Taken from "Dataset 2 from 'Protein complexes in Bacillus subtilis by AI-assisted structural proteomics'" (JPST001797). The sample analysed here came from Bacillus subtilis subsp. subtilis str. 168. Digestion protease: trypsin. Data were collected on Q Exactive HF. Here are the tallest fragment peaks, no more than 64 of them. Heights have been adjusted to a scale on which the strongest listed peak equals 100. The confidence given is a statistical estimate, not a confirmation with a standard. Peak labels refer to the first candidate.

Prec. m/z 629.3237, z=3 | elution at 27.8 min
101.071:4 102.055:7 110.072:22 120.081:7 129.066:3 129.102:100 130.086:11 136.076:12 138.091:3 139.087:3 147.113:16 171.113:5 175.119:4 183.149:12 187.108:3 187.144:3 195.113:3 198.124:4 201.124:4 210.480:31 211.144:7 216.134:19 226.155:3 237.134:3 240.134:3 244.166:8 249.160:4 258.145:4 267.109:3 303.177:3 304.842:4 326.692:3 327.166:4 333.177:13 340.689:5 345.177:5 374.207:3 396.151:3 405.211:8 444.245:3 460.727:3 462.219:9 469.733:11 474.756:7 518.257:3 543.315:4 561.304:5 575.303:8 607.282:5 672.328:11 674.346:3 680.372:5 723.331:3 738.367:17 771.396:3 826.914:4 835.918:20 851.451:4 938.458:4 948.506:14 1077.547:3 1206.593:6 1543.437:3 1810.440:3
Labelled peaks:
129.10	y1-H2O
110.07	Imm-H
835.92	y14 2+
216.13	b2
738.37	y6
147.11	y1
948.51	y8
333.18	y3
183.15	internal-PI-CO
136.08	Imm-Y
672.33	y11 2+
469.73	b8 2+
130.09	y1-NH3
462.22	y4
575.30	y5
405.21	b7 2+
474.76	y8 2+
102.06	Imm-E
211.14	internal-PI
1206.59	y10
680.37	b6
340.69	b6 2+
345.18	b3
826.91	y14-H2O 2+
543.32	b5
851.45	y7
198.12	b2-H2O
327.17	b3-H2O
938.46	b8
258.15	y2-H2O
267.11	internal-HE
1077.55	y9
518.26	b9 2+
444.25	b4
374.21	internal-PIY
771.40	y13 2+
237.13	internal-VH
460.73	b8-H2O 2+
396.15	internal-HEE
Interpretation: SKEVVHEEPIYIEGEK
P(correct): 99%
PTMs: none | Calculated mass: 1884.9469 Da | Error: +1.3 ppm | Bonds covered: 13 of 15 | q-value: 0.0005 | From protein: DNA gyrase subunit B (gyrB, P05652) | Taxon: Bacillus subtilis | Neutral mass: 1884.949 Da | Residues whose order the peaks leave open: S1-K2, G14-E15